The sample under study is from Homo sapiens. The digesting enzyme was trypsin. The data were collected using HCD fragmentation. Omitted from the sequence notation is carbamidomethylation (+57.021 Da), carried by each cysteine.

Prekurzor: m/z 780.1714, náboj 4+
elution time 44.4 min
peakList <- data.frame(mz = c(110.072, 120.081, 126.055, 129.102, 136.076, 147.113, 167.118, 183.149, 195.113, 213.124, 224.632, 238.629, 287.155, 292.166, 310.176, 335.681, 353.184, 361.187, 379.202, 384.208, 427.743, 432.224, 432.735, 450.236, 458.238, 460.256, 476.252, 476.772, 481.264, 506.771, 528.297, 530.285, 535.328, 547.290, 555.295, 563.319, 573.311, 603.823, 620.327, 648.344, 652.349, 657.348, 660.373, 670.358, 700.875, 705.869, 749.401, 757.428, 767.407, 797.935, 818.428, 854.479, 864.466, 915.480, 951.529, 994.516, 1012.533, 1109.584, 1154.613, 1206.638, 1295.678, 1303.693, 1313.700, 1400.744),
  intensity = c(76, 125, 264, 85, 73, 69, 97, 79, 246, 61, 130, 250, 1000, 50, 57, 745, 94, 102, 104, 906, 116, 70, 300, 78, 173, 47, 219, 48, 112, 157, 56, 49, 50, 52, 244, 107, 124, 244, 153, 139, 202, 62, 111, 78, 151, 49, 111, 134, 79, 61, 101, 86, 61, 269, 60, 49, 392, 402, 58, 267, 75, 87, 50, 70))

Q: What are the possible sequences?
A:
#1 PPPSPPPPPPPPASPLPPPPPPPPPTPSSTTK | 99%

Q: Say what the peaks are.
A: 129.102 is y1-18, 147.113 is y1, 167.118 is a2, 195.113 is b2, 292.166 is b3, 353.184 is int(PPAS), 361.187 is y7^2, 379.202 is b4, 450.236 is int(PPPAS), 460.256 is int(PPPPA), 476.252 is b5, 506.771 is y10^2, 547.290 is int(PPPPAS), 555.295 is y11^2, 563.319 is int(PPASPL), 603.823 is y12^2, 620.327 is y6, 652.349 is y13^2, 670.358 is b7, 700.875 is y14^2, 749.401 is y15^2, 767.407 is b8, 797.935 is y16^2, 818.428 is y8, 854.479 is y17^2, 864.466 is b9, 915.480 is y9, 994.516 is y10-18, 1012.533 is y10, 1109.584 is y11, 1206.638 is y12, 1295.678 is b14-18, 1303.693 is y13, 1313.700 is b14, 1400.744 is y14

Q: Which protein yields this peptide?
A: Acrosin (ACR, P10323), residues 346 to 377.

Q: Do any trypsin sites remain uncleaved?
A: Missed sites: 0.

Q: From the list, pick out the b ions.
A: b2, b3, b4, b5, b7, b8, b9 and b14.